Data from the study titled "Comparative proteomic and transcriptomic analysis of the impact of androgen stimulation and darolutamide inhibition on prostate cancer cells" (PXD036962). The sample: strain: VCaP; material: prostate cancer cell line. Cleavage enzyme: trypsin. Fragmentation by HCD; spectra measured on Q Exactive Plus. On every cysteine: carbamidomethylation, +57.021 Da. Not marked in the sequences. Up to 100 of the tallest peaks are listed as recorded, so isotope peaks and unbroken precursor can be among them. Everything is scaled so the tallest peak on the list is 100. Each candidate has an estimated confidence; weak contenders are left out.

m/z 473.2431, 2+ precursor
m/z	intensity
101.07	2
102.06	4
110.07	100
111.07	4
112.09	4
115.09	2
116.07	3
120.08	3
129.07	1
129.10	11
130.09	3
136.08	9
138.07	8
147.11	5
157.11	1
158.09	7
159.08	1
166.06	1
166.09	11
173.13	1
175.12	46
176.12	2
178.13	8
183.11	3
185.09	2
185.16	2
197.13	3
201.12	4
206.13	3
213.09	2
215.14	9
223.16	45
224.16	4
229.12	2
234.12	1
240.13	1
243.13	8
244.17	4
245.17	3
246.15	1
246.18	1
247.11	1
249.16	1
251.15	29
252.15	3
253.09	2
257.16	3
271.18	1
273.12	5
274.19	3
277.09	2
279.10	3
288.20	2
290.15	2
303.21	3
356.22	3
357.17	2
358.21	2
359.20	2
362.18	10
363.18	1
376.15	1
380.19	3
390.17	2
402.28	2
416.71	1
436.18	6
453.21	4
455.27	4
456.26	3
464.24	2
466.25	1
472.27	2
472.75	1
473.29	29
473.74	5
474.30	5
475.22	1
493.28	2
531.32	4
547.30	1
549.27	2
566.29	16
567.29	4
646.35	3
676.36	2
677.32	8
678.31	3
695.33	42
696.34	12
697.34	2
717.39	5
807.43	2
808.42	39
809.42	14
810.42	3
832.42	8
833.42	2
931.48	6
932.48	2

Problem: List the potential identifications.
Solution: HLELYDR - 99%

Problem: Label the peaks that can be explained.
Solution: 110.07 (imm. H) | 175.12 (y1) | 223.16 (a2) | 695.33 (y5) | 808.42 (y6) | 251.15 (b2) | 566.29 (y4) | 809.42 (y6 M+1) | 696.34 (y5 M+1) | 362.18 (b3-H2O) | 136.08 (imm. Y) | 215.14 (int LE-CO) | 243.13 (int LE) | 677.32 (y5-H2O) | 158.09 (y1-NH3) | 436.18 (y3-NH3) | 273.12 (y2-NH3) | 567.29 (y4 M+1) | 224.16 (a2 M+1) | 111.07 (imm. H M+1) | 102.06 (imm. E) | 453.21 (y3) | 112.09 (imm. R-NH3) | 380.19 (b3) | 678.31 (y5-NH3) | 252.15 (b2 M+1) | 810.42 (y6 M+2) | 356.22 (int LEL) | 279.10 (int YD) | 290.15 (y2) | 697.34 (y5 M+2) | 176.12 (y1 M+1) | 464.24 (prec-H2O^2) | 493.28 (b4) | 549.27 (y4-NH3) | 363.18 (b3-H2O M+1) | 157.11 (y1-H2O)
Another precursor seems to contribute: VM(+15.99)EIVDADEKVR [z=3] - 247.11 (b2) | 274.19 (y2) | 376.15 (b3) | 402.28 (y3) | 531.32 (y4) | 646.35 (y5) | 717.39 (y6) | 832.42 (y7) | 931.48 (y8)